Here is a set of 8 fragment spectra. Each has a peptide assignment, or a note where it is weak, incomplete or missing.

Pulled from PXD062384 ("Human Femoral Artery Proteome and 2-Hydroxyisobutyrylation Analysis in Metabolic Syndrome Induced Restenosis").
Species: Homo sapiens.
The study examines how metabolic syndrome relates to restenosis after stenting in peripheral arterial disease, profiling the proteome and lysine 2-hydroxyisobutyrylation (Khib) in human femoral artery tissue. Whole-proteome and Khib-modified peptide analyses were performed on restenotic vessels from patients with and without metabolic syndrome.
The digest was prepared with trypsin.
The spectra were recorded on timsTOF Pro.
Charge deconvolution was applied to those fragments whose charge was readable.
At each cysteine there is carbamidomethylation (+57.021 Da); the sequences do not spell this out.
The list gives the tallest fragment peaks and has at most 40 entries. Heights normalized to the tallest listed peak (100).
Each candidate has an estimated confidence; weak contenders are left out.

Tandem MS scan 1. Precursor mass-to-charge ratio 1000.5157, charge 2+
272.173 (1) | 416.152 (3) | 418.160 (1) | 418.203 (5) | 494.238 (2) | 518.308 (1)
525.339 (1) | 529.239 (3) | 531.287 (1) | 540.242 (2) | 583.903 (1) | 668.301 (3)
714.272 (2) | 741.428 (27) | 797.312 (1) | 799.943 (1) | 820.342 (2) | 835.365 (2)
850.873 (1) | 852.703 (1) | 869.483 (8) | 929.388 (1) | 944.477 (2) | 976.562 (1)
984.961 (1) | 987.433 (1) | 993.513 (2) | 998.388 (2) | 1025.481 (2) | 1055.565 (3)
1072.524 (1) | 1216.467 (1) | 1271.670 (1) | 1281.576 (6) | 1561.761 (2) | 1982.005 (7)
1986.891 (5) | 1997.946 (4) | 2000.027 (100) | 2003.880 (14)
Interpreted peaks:
| m/z | ion |
|---|---|
| 540.24 | b5 |
| 668.30 | b6 |
| 976.56 | y8 |
| 2000.03 | parent |
Assignment: DLSSHQLNEFLAQTLQR, about even

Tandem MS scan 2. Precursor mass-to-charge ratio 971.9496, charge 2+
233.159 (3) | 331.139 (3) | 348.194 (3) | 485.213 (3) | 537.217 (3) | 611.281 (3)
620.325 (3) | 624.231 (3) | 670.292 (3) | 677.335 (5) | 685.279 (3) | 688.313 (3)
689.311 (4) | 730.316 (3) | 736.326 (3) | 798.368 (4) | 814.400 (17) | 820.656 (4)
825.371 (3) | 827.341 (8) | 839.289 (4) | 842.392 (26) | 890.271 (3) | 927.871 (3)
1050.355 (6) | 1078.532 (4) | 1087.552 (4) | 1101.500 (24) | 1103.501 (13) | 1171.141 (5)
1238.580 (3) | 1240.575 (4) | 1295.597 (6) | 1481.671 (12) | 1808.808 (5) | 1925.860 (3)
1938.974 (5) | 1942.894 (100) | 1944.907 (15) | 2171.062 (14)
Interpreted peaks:
| m/z | ion |
|---|---|
| 348.19 | b3 |
| 611.28 | y9-NH3²⁺ |
| 688.31 | b6-NH3 |
| 798.37 | y12²⁺ |
| 814.40 | a7 |
| 825.37 | b7-NH3 |
| 842.39 | b7 |
| 1101.50 | y8 |
| 1238.58 | y9 |
| 1295.60 | y10 |
| 1481.67 | y11 |
| 1942.89 | parent |
Assignment: IFSNWGHPEYTCLYR, highly likely

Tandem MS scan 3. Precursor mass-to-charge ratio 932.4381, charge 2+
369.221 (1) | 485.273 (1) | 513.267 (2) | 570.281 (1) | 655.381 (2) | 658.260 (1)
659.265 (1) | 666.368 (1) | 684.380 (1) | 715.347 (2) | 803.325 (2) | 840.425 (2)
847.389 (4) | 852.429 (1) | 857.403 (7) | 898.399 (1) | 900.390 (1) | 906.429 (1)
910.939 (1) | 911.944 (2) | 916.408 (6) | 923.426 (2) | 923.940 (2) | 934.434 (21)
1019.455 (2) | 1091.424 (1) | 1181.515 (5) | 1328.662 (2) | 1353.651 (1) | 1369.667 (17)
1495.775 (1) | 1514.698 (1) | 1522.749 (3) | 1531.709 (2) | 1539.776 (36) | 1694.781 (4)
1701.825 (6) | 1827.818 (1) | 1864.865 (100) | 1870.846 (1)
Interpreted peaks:
| m/z | ion |
|---|---|
| 369.22 | y3 |
| 715.35 | y6 |
| 923.43 | parent-H2O²⁺ |
| 923.94 | parent-NH3²⁺ |
| 1531.71 | y16-H2O |
Assignment: GEAGPAGPTGPAGECSVPPR, about even

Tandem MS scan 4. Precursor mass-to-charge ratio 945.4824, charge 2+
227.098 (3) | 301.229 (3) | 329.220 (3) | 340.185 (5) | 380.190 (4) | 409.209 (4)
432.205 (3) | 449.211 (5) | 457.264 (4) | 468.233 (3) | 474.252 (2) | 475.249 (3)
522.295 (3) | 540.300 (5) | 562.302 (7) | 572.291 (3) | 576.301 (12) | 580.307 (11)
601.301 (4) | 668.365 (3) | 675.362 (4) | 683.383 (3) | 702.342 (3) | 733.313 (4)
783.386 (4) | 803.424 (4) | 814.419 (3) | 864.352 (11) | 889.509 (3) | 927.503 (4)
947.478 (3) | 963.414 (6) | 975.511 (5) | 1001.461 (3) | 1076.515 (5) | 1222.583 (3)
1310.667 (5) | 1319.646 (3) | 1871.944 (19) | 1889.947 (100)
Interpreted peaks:
| m/z | ion |
|---|---|
| 380.19 | b3 |
| 449.21 | b4-H2O |
| 562.30 | b5-H2O |
| 580.31 | b5 |
| 601.30 | y5 |
| 803.42 | y15-H2O²⁺ |
| 889.51 | b8 |
| 1001.46 | y9 |
| 1310.67 | y12 |
Assignment: EHLSLPLVDEGVPEEAR, highly likely

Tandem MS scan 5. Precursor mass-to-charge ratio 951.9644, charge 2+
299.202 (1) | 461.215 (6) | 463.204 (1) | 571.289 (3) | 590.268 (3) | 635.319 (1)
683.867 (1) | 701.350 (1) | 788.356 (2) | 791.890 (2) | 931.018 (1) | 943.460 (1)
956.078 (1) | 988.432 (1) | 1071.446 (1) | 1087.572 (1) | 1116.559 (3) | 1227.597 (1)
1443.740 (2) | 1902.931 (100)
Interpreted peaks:
| m/z | ion |
|---|---|
| 461.22 | y4 |
| 571.29 | b5 |
| 590.27 | y5 |
| 943.46 | parent-NH3²⁺ |
| 1116.56 | y11 |
| 1227.60 | y12-H2O |
| 1902.93 | parent |
Assignment: VRGEESEVTVGGLEPGCK, about even

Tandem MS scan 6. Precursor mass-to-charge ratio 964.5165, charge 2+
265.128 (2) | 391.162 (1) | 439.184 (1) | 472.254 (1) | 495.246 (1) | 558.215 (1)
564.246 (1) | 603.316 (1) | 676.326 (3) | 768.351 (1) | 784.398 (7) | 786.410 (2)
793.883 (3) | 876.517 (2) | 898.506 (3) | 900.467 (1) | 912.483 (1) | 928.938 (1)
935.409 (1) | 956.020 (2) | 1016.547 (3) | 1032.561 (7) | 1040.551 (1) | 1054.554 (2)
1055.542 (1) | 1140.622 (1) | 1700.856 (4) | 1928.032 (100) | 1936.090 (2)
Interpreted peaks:
| m/z | ion |
|---|---|
| 676.33 | b6 |
| 784.40 | y6 |
| 786.41 | y13²⁺ |
| 900.47 | y15²⁺ |
| 912.48 | y7 |
| 1016.55 | b9 |
| 1040.55 | y8 |
| 1700.86 | y14 |
| 1928.03 | parent |
Assignment: KVEGFDLVQKPSYYVR, highly likely

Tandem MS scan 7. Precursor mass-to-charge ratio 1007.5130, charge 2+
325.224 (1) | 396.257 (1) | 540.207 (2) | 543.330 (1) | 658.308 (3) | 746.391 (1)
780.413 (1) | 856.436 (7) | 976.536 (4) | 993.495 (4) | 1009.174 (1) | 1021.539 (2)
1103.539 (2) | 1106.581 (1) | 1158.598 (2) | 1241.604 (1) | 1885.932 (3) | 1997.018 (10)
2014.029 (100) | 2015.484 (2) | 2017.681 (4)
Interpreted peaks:
| m/z | ion |
|---|---|
| 325.22 | b3 |
| 396.26 | b4 |
| 543.33 | b5 |
| 856.44 | y7 |
| 993.50 | y8 |
| 1021.54 | b9 |
| 1106.58 | y9 |
| 1158.60 | b10 |
| 1885.93 | y16 |
| 2014.03 | parent |
Assignment: KPVAFSDYIHPVCLPDR, highly likely

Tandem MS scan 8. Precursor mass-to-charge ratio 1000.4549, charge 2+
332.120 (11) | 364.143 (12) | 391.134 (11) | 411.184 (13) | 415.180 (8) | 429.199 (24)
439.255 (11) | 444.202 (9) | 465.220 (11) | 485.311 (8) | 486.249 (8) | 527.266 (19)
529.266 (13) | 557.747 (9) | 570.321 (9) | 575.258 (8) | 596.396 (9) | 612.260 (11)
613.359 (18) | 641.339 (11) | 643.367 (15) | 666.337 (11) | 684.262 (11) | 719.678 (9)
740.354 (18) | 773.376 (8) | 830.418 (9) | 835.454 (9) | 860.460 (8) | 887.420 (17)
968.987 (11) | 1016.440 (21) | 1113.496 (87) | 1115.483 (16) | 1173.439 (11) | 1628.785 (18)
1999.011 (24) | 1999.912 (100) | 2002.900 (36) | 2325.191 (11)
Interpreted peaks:
| m/z | ion |
|---|---|
| 411.18 | b4-H2O |
| 429.20 | b4 |
| 887.42 | b8 |
| 1016.44 | y9 |
| 1113.50 | y10 |
| 1999.91 | parent |
Assignment: ELADVLMDPPMDDQPGEK, about even